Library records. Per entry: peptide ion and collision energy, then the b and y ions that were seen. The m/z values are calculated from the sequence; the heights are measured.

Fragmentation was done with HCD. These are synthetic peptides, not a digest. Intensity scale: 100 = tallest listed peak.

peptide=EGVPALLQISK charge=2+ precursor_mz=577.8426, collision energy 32
147.1128 (18) y1
187.0713 (47) b2
234.1448 (7) y2
286.1397 (10) b3
347.2289 (7) y3
435.2764 (100) y8++
475.2875 (9) y4
588.3715 (14) y5
701.4556 (26) y6
772.4927 (22) y7
869.5455 (78) y8

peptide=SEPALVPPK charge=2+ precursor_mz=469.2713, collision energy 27
147.1128 (14) y1
217.0819 (20) b2
244.1656 (6) y2
341.2183 (27) y3
361.2340 (100) y7++
440.2867 (5) y4
498.2558 (2) b5
553.3708 (3) y5
624.4079 (7) y6
721.4607 (34) y7

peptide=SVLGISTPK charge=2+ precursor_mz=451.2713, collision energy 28
147.1128 (21) y1
187.1077 (45) b2
244.1656 (23) y2
300.1918 (3) b3
345.2133 (6) y3
357.2133 (2) b4
358.2211 (10) y7++
432.2453 (10) y4
470.2973 (1) b5
545.3293 (9) y5
602.3508 (71) y6
715.4349 (100) y7